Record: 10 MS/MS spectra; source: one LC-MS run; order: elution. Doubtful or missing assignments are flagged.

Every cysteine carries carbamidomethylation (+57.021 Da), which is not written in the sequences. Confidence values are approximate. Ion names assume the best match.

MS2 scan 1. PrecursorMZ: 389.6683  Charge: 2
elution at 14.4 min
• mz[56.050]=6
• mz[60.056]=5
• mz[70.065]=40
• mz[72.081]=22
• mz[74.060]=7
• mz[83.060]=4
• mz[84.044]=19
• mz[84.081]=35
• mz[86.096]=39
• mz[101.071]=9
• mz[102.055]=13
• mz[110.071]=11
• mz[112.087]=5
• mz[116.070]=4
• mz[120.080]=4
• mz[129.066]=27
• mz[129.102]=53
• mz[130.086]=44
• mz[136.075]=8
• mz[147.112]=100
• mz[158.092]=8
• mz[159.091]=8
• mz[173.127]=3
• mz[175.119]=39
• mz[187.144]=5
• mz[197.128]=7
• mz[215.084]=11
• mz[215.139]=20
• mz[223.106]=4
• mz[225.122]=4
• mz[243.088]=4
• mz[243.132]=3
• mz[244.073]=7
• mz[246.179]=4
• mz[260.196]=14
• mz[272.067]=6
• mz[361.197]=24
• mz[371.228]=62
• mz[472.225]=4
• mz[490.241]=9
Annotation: -
Top hit: not identified

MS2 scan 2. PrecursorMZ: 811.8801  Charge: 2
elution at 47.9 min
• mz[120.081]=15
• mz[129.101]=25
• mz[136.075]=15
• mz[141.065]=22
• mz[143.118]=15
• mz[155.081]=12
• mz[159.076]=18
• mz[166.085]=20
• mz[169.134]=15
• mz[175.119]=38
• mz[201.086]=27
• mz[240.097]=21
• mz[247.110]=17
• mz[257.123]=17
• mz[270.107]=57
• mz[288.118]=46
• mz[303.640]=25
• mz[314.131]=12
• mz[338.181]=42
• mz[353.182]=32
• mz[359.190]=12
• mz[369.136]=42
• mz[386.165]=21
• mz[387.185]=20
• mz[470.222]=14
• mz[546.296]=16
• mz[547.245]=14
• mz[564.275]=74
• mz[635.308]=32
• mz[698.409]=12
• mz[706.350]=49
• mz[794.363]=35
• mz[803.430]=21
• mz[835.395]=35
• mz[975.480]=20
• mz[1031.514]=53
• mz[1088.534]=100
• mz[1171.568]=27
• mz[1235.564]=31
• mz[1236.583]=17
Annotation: -
Top hit: unassigned

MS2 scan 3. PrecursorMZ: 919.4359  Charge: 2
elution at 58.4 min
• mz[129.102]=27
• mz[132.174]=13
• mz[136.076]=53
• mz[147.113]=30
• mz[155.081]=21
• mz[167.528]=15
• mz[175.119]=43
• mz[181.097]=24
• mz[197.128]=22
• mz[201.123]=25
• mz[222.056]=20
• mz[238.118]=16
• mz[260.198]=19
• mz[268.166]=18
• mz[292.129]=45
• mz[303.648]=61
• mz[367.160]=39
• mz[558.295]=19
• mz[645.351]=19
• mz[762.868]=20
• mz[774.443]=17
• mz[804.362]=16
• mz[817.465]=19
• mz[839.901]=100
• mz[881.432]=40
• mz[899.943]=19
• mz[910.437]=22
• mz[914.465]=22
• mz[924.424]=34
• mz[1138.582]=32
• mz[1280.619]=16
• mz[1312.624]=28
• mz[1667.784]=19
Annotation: -
Top hit: unidentified

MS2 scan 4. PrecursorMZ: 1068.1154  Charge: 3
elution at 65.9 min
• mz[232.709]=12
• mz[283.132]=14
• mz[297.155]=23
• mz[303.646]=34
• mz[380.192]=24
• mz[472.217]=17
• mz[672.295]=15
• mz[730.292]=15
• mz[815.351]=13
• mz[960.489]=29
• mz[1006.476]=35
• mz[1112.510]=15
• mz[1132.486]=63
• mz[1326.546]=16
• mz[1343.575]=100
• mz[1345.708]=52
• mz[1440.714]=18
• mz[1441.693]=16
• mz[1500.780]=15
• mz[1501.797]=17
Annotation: -
Top hit: not identified

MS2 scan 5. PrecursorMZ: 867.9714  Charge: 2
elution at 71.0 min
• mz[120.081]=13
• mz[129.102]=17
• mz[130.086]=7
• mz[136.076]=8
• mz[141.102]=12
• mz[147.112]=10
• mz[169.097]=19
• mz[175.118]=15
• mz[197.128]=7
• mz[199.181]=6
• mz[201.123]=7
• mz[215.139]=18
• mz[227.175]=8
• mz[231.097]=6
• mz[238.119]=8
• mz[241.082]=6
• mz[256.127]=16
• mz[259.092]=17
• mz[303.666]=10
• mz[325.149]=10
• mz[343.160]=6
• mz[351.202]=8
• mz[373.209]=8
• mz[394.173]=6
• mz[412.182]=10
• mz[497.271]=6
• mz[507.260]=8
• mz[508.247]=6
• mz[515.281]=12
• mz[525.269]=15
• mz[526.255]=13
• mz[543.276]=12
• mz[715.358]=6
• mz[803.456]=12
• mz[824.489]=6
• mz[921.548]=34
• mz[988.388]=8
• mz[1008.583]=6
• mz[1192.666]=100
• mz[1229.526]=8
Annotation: -
Top hit: none found

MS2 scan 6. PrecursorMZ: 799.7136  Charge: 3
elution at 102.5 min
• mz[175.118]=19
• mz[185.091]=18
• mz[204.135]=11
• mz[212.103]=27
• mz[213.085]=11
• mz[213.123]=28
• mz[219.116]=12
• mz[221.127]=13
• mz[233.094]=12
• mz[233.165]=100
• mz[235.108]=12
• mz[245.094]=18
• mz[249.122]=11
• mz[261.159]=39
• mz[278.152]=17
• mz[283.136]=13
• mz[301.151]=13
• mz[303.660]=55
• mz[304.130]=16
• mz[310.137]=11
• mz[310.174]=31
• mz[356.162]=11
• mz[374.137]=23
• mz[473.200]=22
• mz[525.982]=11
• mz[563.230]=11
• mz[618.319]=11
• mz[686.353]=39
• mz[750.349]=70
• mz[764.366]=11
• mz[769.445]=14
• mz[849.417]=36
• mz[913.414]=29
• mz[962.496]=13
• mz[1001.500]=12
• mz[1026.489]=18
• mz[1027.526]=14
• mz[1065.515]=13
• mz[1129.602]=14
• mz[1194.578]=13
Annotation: -
Top hit: no peptide assigned

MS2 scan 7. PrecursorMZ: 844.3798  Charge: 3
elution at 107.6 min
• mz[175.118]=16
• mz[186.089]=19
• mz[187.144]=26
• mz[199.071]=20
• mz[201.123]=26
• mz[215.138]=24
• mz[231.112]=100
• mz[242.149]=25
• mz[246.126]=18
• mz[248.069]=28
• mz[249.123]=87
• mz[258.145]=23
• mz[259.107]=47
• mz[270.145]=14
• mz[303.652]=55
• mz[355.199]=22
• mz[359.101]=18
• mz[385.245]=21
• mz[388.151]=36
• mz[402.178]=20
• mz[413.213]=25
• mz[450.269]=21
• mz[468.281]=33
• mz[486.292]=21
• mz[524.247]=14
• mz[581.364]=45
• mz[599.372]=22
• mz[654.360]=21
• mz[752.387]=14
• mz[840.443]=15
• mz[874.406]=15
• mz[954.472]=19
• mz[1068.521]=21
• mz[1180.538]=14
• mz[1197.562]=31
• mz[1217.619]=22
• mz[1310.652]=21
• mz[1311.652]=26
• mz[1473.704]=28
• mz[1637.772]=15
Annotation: -
Top hit: unassigned

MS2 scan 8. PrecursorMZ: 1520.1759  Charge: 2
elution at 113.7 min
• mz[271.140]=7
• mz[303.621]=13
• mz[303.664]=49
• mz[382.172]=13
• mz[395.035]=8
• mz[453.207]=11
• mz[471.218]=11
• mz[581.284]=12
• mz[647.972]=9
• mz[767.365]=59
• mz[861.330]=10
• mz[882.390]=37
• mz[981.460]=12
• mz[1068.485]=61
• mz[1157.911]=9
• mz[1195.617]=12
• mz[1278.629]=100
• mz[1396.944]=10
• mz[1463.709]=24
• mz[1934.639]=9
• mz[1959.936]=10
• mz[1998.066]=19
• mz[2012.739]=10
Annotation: -
Top hit: no peptide assigned

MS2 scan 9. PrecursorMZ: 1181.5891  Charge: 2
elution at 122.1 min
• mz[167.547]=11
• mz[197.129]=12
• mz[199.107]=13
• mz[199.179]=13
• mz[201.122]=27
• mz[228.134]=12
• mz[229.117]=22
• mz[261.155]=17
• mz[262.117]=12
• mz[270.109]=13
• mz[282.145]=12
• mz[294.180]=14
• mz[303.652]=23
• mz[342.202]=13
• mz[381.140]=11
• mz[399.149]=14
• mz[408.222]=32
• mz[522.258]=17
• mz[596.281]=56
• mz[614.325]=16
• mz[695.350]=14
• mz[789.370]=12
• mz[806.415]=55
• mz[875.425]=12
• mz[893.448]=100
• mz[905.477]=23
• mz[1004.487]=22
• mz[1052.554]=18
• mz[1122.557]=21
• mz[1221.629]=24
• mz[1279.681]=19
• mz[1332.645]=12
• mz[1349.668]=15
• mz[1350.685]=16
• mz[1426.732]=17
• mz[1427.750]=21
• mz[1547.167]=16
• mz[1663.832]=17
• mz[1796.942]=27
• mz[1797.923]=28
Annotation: -
Top hit: no confident match

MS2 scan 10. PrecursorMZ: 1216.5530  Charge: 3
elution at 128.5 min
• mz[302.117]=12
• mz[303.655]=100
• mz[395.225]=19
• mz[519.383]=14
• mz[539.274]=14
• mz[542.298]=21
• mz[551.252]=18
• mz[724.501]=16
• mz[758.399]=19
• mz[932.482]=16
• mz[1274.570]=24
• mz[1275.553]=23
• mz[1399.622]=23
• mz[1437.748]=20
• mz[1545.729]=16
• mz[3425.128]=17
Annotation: -
Top hit: no peptide assigned

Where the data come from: The study's record names Caenorhabditis elegans and Homo sapiens. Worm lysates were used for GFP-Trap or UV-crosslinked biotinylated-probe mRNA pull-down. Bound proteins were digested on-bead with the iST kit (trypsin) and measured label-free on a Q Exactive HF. enzyme=trypsin. These are HCD spectra acquired on Q Exactive HF.